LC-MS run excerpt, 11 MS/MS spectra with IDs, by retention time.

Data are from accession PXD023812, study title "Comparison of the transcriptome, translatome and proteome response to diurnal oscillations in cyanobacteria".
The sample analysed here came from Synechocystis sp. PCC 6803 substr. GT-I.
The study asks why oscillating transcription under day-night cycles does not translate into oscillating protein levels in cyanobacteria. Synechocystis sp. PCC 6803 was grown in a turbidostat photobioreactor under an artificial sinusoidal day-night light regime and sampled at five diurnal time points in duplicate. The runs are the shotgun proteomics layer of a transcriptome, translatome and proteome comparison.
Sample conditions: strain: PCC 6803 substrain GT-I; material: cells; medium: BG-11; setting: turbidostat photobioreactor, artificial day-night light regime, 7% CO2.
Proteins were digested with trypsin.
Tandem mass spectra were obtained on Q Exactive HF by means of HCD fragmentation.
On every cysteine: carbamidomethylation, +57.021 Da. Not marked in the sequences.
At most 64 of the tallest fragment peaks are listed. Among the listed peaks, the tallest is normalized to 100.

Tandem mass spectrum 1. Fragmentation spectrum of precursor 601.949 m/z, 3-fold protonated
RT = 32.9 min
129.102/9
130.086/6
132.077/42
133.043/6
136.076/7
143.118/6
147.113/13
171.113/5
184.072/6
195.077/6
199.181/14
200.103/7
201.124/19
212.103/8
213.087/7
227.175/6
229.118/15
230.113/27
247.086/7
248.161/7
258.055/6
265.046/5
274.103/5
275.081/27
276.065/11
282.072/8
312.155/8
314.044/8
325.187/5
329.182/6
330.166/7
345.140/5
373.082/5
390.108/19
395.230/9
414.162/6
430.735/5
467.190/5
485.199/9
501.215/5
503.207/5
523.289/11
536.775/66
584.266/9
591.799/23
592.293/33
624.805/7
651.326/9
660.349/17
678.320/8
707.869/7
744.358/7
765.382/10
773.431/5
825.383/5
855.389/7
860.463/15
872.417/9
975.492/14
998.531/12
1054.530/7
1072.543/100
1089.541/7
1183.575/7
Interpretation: NCDLTQPDSLHQFTK
Chance of being right: 99%
Monoisotopic mass: 1802.8257 Da
Intensity explained: 71%
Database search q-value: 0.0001
Observed mass: 1802.825 Da
Order not shown by the fragments: N1-C2, T5-Q6
Identified fragments:
- 1072.543: y9
- 536.775: y9^2+
- 592.293: y10-17^2+
- 230.113: internal-TQ
- 275.081: b2
- 591.799: y10-18^2+
- 390.108: b3
- 201.124: internal-SL
- 660.349: y5
- 229.118: internal-DL
- 860.463: y7
- 975.492: y8
- 147.113: y1
- 276.065: internal-CD
- 523.289: y4
- 765.382: y13^2+
- 651.326: y11^2+
- 395.230: y3
- 129.102: y1-18
- 312.155: internal-DLT-18
- 212.103: internal-TQ-18
- 678.320: internal-PDSLHQ
- 247.086: a2
- 213.087: internal-PD
- 1183.575: y10-17
- 707.869: y12^2+
- 330.166: internal-DLT
- 248.161: y2
- 1054.530: y9-18
- 258.055: b2-17
- 130.086: y1-17
- 133.043: imm C(cam)
- 773.431: y6
- 373.082: b3-17
- 430.735: y7^2+

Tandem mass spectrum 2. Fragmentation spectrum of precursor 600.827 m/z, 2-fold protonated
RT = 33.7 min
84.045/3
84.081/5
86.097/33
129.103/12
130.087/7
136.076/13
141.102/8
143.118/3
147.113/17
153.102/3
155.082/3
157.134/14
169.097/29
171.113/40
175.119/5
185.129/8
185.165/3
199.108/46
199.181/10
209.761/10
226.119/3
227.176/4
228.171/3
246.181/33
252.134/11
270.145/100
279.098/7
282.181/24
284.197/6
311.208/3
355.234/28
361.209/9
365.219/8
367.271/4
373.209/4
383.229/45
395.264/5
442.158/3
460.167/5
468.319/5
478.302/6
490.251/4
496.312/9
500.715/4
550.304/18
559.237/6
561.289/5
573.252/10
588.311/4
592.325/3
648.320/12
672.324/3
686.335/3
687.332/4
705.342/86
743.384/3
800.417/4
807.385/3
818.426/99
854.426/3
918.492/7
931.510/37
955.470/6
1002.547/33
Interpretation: TPAIIGSAEDVK
Chance of being right: 99%
Monoisotopic mass: 1199.6398 Da
Intensity explained: 88%
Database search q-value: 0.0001
Observed mass: 1199.639 Da
Order not shown by the fragments: none
Identified fragments:
- 270.145: b3
- 818.426: y8
- 705.342: y7
- 199.108: b2
- 383.229: b4
- 171.113: a2
- 931.510: y9
- 86.097: imm L/I
- 246.181: y2
- 1002.547: y10
- 169.097: internal-PA
- 355.234: a4
- 282.181: internal-PAI
- 550.304: y11^2+
- 147.113: y1
- 157.134: internal-AI-28
- 648.320: y6
- 129.103: y1-18
- 252.134: b3-18
- 199.181: internal-II-28
- 496.312: b5
- 361.209: y3
- 185.129: internal-AI
- 141.102: internal-PA-28
- 365.219: b4-18
- 130.087: y1-17
- 478.302: b5-18
- 284.197: internal-IIG
- 955.470: b10
- 395.264: internal-PAII
- 468.319: a5
- 561.289: y5
- 84.081: imm K-17
- 490.251: y4
- 227.176: internal-II
- 800.417: y8-18
- 687.332: y7-18
- 228.171: y2-18
- 84.045: imm E-18

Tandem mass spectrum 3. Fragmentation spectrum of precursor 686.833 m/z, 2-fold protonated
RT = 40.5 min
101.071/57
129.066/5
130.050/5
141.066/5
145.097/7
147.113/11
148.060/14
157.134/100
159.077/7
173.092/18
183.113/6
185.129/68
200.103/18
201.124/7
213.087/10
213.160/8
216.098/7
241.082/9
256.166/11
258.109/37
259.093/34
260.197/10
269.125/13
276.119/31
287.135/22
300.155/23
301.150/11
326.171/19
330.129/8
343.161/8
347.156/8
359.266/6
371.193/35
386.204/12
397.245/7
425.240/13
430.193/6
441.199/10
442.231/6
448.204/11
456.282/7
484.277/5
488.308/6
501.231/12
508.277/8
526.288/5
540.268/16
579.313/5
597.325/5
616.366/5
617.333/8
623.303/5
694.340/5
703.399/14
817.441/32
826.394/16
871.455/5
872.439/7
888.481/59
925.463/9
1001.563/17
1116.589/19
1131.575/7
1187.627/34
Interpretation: ASQVDPDLVTAQE
Chance of being right: 99%
Monoisotopic mass: 1371.6518 Da
Intensity explained: 38%
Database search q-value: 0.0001
Observed mass: 1371.651 Da
Order not shown by the fragments: A1-S2, P6-L8
Identified fragments:
- 101.071: imm Q
- 258.109: y2-18
- 259.093: y2-17
- 276.119: y2
- 287.135: b3
- 326.171: internal-PDL
- 826.394: b8
- 148.060: y1
- 425.240: internal-PDLV
- 269.125: b3-18
- 501.231: b5
- 386.204: b4
- 448.204: y4
- 301.150: internal-TAQ
- 441.199: internal-DPDL
- 925.463: b9
- 347.156: y3
- 343.161: internal-QVD
- 330.129: y3-17
- 872.439: y8
- 159.077: b2
- 430.193: y4-18
- 130.050: y1-18
- 526.288: internal-PDLVT
- 141.066: b2-18
- 597.325: internal-PDLVTA
Probably co-isolated: AIADLANSQEVLK (2+, m/z 686.38): y1 147.113, b2 185.129, b3 256.166, y2 260.197, y3 359.266, b4 371.193, b5 484.277, y4 488.308, y5 616.366, y6 703.399, y7 817.441, y8 888.481, y9 1001.563, y10 1116.589, y11 1187.627

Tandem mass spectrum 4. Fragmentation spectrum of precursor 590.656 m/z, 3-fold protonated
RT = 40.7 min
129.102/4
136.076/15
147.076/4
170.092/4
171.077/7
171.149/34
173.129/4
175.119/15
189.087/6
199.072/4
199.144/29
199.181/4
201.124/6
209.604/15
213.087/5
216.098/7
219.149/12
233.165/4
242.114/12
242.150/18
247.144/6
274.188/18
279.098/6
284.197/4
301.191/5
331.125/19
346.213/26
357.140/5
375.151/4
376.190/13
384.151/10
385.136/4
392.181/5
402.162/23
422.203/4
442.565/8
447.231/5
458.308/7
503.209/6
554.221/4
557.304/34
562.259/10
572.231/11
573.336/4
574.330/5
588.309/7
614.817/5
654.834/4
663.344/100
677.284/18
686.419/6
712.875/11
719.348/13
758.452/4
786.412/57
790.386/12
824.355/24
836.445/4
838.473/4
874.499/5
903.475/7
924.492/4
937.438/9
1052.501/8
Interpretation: VVFVPDTAPGDRLEVR
Chance of being right: 90%
Monoisotopic mass: 1768.9472 Da
Intensity explained: 48%
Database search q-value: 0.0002
Observed mass: 1768.946 Da
Order not shown by the fragments: T7-E14
Identified fragments:
- 663.344: y12^2+
- 786.412: y14^2+
- 171.149: a2
- 557.304: y10^2+
- 199.144: b2
- 346.213: b3
- 274.188: y2
- 175.119: y1
- 219.149: internal-VF-28
- 712.875: y13^2+
- 247.144: internal-VF
- 614.817: y11^2+
- 213.087: internal-PD
- 924.492: y8-17
- 654.834: y12-17^2+
Probably co-isolated: YDLAMANIDR (2+, m/z 591.28): b2 279.098, b3 392.181, y5 588.309, y6 719.348, y7 790.386, y8 903.475

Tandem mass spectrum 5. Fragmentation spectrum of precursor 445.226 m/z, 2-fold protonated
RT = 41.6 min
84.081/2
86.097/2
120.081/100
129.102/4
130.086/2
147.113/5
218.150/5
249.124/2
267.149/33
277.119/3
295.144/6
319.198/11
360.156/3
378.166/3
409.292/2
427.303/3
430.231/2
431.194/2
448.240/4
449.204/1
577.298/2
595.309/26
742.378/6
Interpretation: FFFETAK
Chance of being right: 99%
Monoisotopic mass: 888.4382 Da
Intensity explained: 96%
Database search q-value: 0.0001
Observed mass: 888.437 Da
Order not shown by the fragments: none
Identified fragments:
- 120.081: imm F
- 267.149: a2
- 595.309: y5
- 319.198: y3
- 742.378: y6
- 295.144: b2
- 147.113: y1
- 218.150: y2
- 448.240: y4
- 129.102: y1-18
- 277.119: internal-FE
- 360.156: internal-FET-18
- 378.166: internal-FET
- 430.231: y4-18
- 577.298: y5-18
- 84.081: imm K-17
- 130.086: y1-17
- 249.124: internal-FE-28
- 449.204: internal-FETA

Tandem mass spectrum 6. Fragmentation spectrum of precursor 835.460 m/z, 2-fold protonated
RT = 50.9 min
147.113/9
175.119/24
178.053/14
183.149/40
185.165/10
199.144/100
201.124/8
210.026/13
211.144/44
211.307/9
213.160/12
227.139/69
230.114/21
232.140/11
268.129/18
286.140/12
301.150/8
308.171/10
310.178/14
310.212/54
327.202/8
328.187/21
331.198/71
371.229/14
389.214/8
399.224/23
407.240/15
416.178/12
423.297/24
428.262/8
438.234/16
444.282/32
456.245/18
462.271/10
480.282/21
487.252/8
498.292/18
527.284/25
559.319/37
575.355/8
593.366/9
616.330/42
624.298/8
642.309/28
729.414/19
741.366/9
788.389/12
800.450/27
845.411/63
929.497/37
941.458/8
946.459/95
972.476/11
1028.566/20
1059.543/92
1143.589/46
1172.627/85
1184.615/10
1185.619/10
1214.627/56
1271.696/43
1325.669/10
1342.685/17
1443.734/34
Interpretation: STPIVILTGNDGIVDR
Chance of being right: 99%
Monoisotopic mass: 1668.9046 Da
Intensity explained: 40%
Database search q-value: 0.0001
Observed mass: 1668.905 Da
Order not shown by the fragments: S1-P3, N10-D11, G12-I13, V14-D15
Identified fragments:
- 946.459: y9
- 1059.543: y10
- 1172.627: y11
- 845.411: y8
- 310.212: internal-PIV
- 1271.696: y12
- 559.319: y5
- 423.297: internal-PIVI
- 175.119: y1
- 399.224: b4
- 328.187: internal-IVD
- 480.282: b5-18
- 498.292: b5
- 268.129: b3-18
- 371.229: a4
- 286.140: b3
- 788.389: y7
- 593.366: b6-18
- 389.214: y3

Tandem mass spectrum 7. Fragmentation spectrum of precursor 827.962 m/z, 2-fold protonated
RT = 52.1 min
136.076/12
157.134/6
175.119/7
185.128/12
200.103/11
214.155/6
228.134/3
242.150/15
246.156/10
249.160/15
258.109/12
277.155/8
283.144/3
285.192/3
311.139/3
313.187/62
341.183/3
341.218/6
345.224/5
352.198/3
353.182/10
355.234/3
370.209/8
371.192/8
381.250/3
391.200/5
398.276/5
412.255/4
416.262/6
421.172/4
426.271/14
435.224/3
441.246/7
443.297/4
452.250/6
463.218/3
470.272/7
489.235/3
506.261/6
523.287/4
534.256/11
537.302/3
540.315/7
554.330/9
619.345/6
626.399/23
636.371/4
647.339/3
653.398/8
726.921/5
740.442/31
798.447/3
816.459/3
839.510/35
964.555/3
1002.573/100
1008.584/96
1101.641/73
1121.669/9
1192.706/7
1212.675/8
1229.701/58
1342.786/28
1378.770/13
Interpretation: YIGEAIPLTNIPTPR
Chance of being right: 99%
Monoisotopic mass: 1653.9090 Da
Intensity explained: 27%
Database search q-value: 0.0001
Observed mass: 1653.909 Da
Order not shown by the fragments: Y1-I2, G3-E4, P7-L8, T9-I11, P12-P14
Identified fragments:
- 1008.584: y9
- 249.160: a2
- 1378.770: y13
- 136.076: imm Y
- 258.109: internal-GEA
- 534.256: b5
- 1121.669: y10
- 371.192: internal-IGEA
- 277.155: b2
- 1192.706: y11
- 175.119: y1
- 470.272: y4
- 619.345: a6
- 506.261: a5
- 636.371: internal-PLTNIP
- 647.339: b6
- 463.218: b4
- 798.447: y7
- 435.224: a4
Probably co-isolated: IAQLQVYVNPIAVAR (2+, m/z 827.99): b2 185.128, y2 246.156, b3 313.187, y3 345.224, y4 416.262, b4 426.271, b5 554.330, y6 626.399, b6 653.398, y7 740.442, b7 816.459, y8 839.510, y9 1002.573, y10 1101.641, y11 1229.701, y12 1342.786

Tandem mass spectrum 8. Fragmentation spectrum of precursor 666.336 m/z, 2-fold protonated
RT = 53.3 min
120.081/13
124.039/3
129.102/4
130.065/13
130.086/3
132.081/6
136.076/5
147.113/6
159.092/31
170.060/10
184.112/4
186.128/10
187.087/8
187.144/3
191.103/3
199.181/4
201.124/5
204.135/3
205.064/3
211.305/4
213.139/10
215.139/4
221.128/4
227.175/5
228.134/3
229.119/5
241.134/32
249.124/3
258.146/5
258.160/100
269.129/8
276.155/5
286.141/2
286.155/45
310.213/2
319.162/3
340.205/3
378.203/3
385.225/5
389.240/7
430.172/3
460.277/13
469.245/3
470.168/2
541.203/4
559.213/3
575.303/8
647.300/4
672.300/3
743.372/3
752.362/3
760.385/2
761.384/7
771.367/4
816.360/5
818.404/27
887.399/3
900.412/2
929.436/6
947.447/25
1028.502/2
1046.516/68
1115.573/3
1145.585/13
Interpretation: WVVEGWDALEK
Chance of being right: 99%
Monoisotopic mass: 1330.6558 Da
Intensity explained: 65%
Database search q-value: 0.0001
Observed mass: 1330.657 Da
Order not shown by the fragments: none
Identified fragments:
- 258.160: a2
- 1046.516: y9
- 286.155: b2
- 159.092: imm W
- 818.404: y7
- 947.447: y8
- 1145.585: y10
- 460.277: y4
- 575.303: y5
- 761.384: y6
- 389.240: y3
- 929.436: y8-18
- 147.113: y1
- 258.146: y2-18
- 201.124: internal-VE-28
- 276.155: y2
- 229.119: internal-VE
- 385.225: b3
- 129.102: y1-18
- 743.372: y6-18
- 430.172: internal-GWDA
- 130.086: y1-17
- 1028.502: y9-18
- 286.141: internal-VEG

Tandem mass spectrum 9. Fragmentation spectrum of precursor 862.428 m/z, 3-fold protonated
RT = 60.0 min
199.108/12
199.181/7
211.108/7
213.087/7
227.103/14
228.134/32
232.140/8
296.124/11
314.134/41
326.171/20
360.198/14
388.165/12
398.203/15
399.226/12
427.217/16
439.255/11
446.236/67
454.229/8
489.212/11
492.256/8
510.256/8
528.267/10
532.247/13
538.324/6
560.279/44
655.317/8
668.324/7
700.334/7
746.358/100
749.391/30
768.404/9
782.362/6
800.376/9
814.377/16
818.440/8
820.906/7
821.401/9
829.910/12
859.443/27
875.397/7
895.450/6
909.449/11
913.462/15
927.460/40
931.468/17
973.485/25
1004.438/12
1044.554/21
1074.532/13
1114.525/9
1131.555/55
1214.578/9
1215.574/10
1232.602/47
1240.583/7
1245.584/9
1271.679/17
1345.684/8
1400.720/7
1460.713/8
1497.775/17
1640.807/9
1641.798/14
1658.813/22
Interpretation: VQCTPDLLPTDITGTNIWNPSSR
Chance of being right: 99%
Monoisotopic mass: 2584.2592 Da
Intensity explained: 69%
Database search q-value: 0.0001
Observed mass: 2584.262 Da
Order not shown by the fragments: V1-Q2, P5-L7, P9-T10, P20-R23
Identified fragments:
- 746.358: y6
- 446.236: y4
- 1131.555: y10
- 1232.602: y11
- 560.279: y5
- 314.134: internal-TPD
- 927.460: b8
- 228.134: b2
- 859.443: y7
- 973.485: y8
- 1658.813: y15
- 326.171: internal-PDL
- 814.377: b7
- 427.217: internal-TPDL
- 1641.798: y15-17
- 1074.532: y9
- 199.108: internal-TP
- 388.165: b3
- 829.910: y15^2+
- 489.212: b4
- 439.255: internal-PDLL
- 296.124: internal-TPD-18
- 909.449: b8-18
- 1215.574: y11-17
- 528.267: internal-PTDIT
- 821.401: y15-17^2+
- 1114.525: y10-17
- 1640.807: y15-18
- 1345.684: y12
- 1460.713: y13
- 213.087: internal-PD
- 211.108: b2-17
- 820.906: y15-18^2+
- 1240.583: b11
Probably co-isolated: ILPEGGILYLYGPYR (2+, m/z 862.47): y4 492.256, y5 655.317, y6 768.404, y7 931.468, y8 1044.554, y11 1271.679, y12 1400.720, y13 1497.775

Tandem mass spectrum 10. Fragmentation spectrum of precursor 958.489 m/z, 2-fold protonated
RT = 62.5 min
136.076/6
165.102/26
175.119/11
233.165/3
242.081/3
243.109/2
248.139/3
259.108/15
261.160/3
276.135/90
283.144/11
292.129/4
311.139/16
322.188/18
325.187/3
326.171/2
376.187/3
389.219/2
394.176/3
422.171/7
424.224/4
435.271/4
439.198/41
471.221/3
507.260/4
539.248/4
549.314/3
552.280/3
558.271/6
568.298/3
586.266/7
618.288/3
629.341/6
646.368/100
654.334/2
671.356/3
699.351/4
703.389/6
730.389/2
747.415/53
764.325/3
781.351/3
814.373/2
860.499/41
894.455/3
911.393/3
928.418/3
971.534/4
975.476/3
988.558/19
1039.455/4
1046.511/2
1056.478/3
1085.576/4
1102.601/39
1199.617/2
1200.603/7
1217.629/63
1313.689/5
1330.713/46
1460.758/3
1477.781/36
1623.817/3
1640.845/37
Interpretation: FQYFLDNQLTPNIFR
Chance of being right: 99%
Monoisotopic mass: 1914.9628 Da
Intensity explained: 92%
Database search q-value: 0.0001
Observed mass: 1914.963 Da
Order not shown by the fragments: F1-Q2
Identified fragments:
- 646.368: y5
- 276.135: b2
- 1217.629: y10
- 747.415: y6
- 1330.713: y11
- 860.499: y7
- 439.198: b3
- 1102.601: y9
- 1640.845: y13
- 1477.781: y12
- 988.558: y8
- 322.188: y2
- 311.139: internal-YF
- 259.108: b2-17
- 175.119: y1
- 283.144: internal-YF-28
- 422.171: b3-17
- 586.266: b4
- 1200.603: y10-17
- 629.341: y5-17
- 136.076: imm Y
- 558.271: a4
- 1313.689: y11-17
- 292.129: internal-QY
- 435.271: y3
- 971.534: y8-17
- 424.224: internal-YFL
- 539.248: internal-YFLD
- 1085.576: y9-17
- 1039.455: b8-17
- 699.351: b5
- 1460.758: y12-17
- 1056.478: b8
- 261.160: internal-FL
- 1623.817: y13-17
- 248.139: a2
- 671.356: a5
- 552.280: internal-QYFL
- 911.393: b7-17
- 233.165: internal-FL-28
- 471.221: internal-LDNQ
- 549.314: y4
- 376.187: internal-FLD
- 325.187: internal-PNI
- 928.418: b7
- 814.373: b6
- 730.389: y6-17
- 1199.617: y10-18
- 243.109: internal-NQ

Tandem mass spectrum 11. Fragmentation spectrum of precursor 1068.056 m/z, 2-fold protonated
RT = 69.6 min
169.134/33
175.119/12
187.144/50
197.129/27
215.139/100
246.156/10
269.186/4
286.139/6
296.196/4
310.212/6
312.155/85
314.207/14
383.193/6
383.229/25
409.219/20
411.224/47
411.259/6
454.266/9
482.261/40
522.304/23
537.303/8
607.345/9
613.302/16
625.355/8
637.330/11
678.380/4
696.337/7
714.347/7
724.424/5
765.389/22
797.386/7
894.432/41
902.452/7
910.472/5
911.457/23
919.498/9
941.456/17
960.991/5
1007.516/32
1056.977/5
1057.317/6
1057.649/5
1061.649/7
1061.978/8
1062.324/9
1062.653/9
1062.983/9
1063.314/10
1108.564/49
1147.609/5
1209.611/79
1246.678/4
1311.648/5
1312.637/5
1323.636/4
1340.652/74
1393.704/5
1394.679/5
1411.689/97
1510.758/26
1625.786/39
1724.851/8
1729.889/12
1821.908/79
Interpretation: TLVPVDVAMTTLEQDIYAR
Chance of being right: 99%
Monoisotopic mass: 2134.0980 Da
Intensity explained: 81%
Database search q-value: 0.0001
Observed mass: 2134.097 Da
Order not shown by the fragments: T1-L2
Identified fragments:
- 215.139: b2
- 1411.689: y12
- 312.155: internal-PVD
- 1821.908: y16
- 1209.611: y10
- 1340.652: y11
- 187.144: a2
- 1108.564: y9
- 411.224: internal-VPVD
- 894.432: y7
- 482.261: internal-PVDVA
- 1625.786: y14
- 1007.516: y8
- 197.129: b2-18
- 1510.758: y13
- 911.457: y16^2+
- 522.304: y4
- 765.389: y6
- 409.219: y3
- 613.302: internal-PVDVAM
- 314.207: b3
- 175.119: y1
- 637.330: y5
- 246.156: y2
- 607.345: b6-18
- 1724.851: y15
- 625.355: b6
- 902.452: y16-18^2+
- 411.259: b4
- 286.139: internal-DVA
- 310.212: internal-LVP
- 724.424: b7
- 960.991: y17^2+
- 1323.636: y11-17
- 296.196: b3-18